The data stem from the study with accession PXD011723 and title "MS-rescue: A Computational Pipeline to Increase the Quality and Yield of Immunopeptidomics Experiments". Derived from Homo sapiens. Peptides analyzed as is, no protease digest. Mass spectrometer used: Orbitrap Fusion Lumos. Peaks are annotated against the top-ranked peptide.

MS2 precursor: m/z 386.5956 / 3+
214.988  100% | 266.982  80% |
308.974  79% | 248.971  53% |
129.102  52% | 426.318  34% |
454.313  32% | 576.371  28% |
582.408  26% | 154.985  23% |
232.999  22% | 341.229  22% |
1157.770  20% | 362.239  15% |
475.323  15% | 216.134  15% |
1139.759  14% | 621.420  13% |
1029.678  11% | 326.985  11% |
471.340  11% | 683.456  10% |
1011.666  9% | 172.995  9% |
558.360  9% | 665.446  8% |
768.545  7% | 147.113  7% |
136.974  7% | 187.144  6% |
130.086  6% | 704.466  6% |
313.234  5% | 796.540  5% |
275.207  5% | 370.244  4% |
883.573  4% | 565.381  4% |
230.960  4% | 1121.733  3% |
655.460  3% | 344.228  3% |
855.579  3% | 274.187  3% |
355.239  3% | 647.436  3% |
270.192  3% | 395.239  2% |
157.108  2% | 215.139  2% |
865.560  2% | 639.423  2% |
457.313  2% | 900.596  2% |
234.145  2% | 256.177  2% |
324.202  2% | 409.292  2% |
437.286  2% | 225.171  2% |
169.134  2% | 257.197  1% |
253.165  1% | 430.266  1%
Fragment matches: {"129.102": "y1-H2O", "130.086": "y1-NH3", "147.113": "y1", "253.165": "b2-NH3", "257.197": "y2-H2O", "270.192": "b2", "275.207": "y2", "313.234": "a3", "324.202": "b3-NH3", "341.229": "b3", "344.228": "y3-H2O", "362.239": "y3", "426.318": "a4", "430.266": "int. KTLS", "437.286": "b4-NH3", "454.313": "b4", "457.313": "y4-H2O", "475.323": "y4", "558.360": "y5-H2O", "565.381": "b5-NH3", "576.371": "y5", "582.408": "b5", "655.460": "a6", "665.446": "b6-H2O", "683.456": "b6", "704.466": "y6", "768.545": "a7", "796.540": "b7", "855.579": "a8", "865.560": "b8-H2O", "883.573": "b8", "1011.666": "b9", "1157.770": "precursor"}
Possible sequences: {"RLALKTLSKK": "99%"}
Calculated mass: 1156.7656 Da | Precursor mass error: -0.5 ppm | Matched intensity: 42% | Backbone bonds with an ion: 8 of 9 | Species: Homo sapiens | Precursor neutral mass: 1156.765 Da | Residues whose order the peaks leave open: R1-L2